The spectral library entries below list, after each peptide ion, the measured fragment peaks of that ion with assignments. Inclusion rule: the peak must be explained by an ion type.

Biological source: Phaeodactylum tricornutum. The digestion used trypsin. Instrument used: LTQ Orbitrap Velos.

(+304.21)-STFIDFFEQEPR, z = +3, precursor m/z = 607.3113
101.071: 4 Imm-Q
102.055: 5 Imm-E
175.119: 17 y1
201.124: 4 internal ID-CO
229.118: 14 internal ID
233.164: 5 internal FI-CO
235.108: 15 internal DF-CO
240.097: 7 internal EQ-H2O
249.124: 12 internal TF
255.145: 26 y2-NH3
258.108: 7 internal EQ
261.158: 4 internal FI
263.102: 7 internal DF
267.149: 12 internal FF-CO
272.172: 87 y2
277.118: 7 internal FE
295.145: 4 internal FF
305.209: 11 tag ion
376.187: 5 internal FID
392.242: 22 b1
401.213: 11 y3
403.191: 2 y6(2+)
405.177: 4 internal FEQ
410.172: 2 internal DFF
465.294: 5 a2
475.279: 37 b2-H2O
493.289: 56 b2
511.263: 4 y4-H2O
512.246: 10 y4-NH3
529.272: 50 y4
612.362: 28 a3
622.346: 21 b3-H2O
640.359: 95 b3
658.315: 76 y5
725.445: 3 a4
753.440: 13 b4
788.358: 3 y6-NH3
805.383: 82 y6
868.468: 100 b5
952.451: 44 y7
987.544: 5 a6
1015.538: 20 b6
1049.453: 4 y8-H2O
1067.477: 65 y8
1180.555: 7 y9
Probability correct: 99%

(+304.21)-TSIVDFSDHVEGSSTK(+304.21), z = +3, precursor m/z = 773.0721
110.071: 100 Imm-H
406.255: 12 b1
451.318: 16 y1
552.366: 9 y2
606.377: 11 b3
653.826: 37 b9(2+)
703.360: 10 b10(2+)
705.431: 10 b4
726.422: 9 y4
767.401: 9 precursor-NH3(3+)
767.877: 12 b11(2+)
783.447: 28 y5
820.472: 37 b5
883.421: 7 b14(2+)
912.489: 51 y6
967.552: 7 b6
1011.562: 17 y7
1169.593: 67 b8
Probability correct: 99%

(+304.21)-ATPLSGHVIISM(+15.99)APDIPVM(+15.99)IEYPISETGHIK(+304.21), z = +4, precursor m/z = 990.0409
136.076: 6 Imm-Y
326.171: 6 internal PDI
344.164: 30 internal PVM(+15.99)
390.163: 5 internal EYP
430.273: 5 y5(2+)
451.318: 21 y1
457.250: 9 internal IPVM(+15.99)
477.291: 9 b2
484.776: 47 b7(2+)
534.309: 66 b8(2+)
538.302: 7 y7(2+)
564.400: 8 y2
586.291: 23 internal PVM(+15.99)IE
590.851: 72 b9(2+)
643.372: 33 y9(2+)
647.393: 36 b10(2+)
678.697: 8 y15(3+)
681.907: 6 b11-H2O(2+)
682.407: 9 b11-H2O(2+)+i
690.910: 20 b11(2+)
724.904: 11 y10(2+)
749.353: 15 internal PVM(+15.99)IEY
755.422: 26 b12-H2O(2+)
758.481: 8 y4
764.428: 27 b12(2+)
787.085: 11 y18(3+)
789.424: 7 y11(2+)
799.946: 100 b13(2+)
810.761: 6 y19(3+)
831.491: 6 b6
859.532: 8 y5
905.983: 37 b15(2+)
962.529: 81 b16(2+)
968.554: 12 b7
974.033: 12 precursor-CH4SO(4+)
974.289: 26 precursor-CH4SO(4+)+i
974.535: 25 precursor-CH4SO(4+)+2i
1017.548: 62 y15(2+)
1060.573: 7 b18(2+)
1061.083: 10 b18(2+)+i
1067.630: 8 b8
1074.081: 7 y16(2+)
1075.605: 21 y7
1134.108: 7 b19(2+)
1180.127: 68 y18(2+)
1188.696: 6 y8
1215.641: 14 y19(2+)
1255.165: 6 b21(2+)
1285.740: 69 y9
1293.781: 9 b10
1332.689: 13 y21(2+)
1336.690: 5 b22(2+)
1389.210: 7 y22(2+)
1448.797: 16 y10
1577.852: 12 y11
1598.899: 6 b13
Probability correct: 99%

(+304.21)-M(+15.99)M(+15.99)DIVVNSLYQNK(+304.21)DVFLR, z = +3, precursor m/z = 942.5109
136.076: 4 Imm-Y
175.119: 14 y1
288.203: 3 y2
305.210: 7 tag ion
435.273: 5 y3
452.245: 7 b1
534.340: 18 y4
649.367: 7 y5
662.387: 3 y8(2+)
714.305: 6 b3
743.919: 4 y9(2+)
800.459: 3 y10(2+)
827.383: 7 b4
862.458: 7 b5-CH4SO
921.174: 100 precursor-CH4SO(3+)
926.461: 8 b5
936.834: 5 precursor-NH3(3+)
950.531: 5 y13(2+)
961.532: 3 b6-CH4SO
1000.069: 5 y14(2+)
1025.534: 4 b6
1056.613: 6 y15(2+)
1081.663: 3 y6
1114.121: 3 y16(2+)
1146.593: 4 b14(2+)
1195.709: 4 y7
1261.154: 14 b16-NH3(2+)
1275.690: 3 b9-CH4SO
1323.759: 6 y8
1468.814: 4 y9-H2O
1486.828: 7 y9
1581.910: 3 y10-H2O
Probability correct: 99%

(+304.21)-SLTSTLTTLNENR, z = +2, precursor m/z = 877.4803
112.087: 21 Imm-R-NH3
158.092: 15 y1-NH3
175.119: 79 y1
215.138: 9 internal LT
244.093: 9 internal NE
272.136: 29 y2-NH3
289.162: 82 y2
364.245: 10 a1
392.242: 100 b1
401.179: 5 y3-NH3
418.205: 12 y3
477.330: 21 a2
487.313: 9 b2-H2O
505.327: 26 b2
515.218: 30 y4-NH3
532.245: 18 y4
588.365: 11 b3-H2O
606.372: 17 b3
645.332: 19 y5
675.403: 9 b4-H2O
746.380: 22 y6
776.445: 19 b5-H2O
794.453: 21 b5
847.425: 38 y7
868.478: 7 precursor-H2O(2+)
889.530: 8 b6-H2O
907.546: 12 b6
960.510: 29 y8
1061.563: 23 y9
1091.618: 7 b8-H2O
1148.589: 44 y10
1231.625: 6 y11-H2O
1232.613: 7 y11-NH3
1249.638: 67 y11
1344.726: 7 y12-H2O
1362.721: 49 y12
Probability correct: 99%

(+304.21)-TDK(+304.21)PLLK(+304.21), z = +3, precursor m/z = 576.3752
305.207: 37 tag ion
406.258: 24 b1
451.314: 63 y1
477.293: 42 b3(2+)
521.282: 100 b2
564.396: 31 y2
603.916: 39 y5(2+)
638.897: 18 b6(2+)
774.533: 46 y4
Probability correct: 95%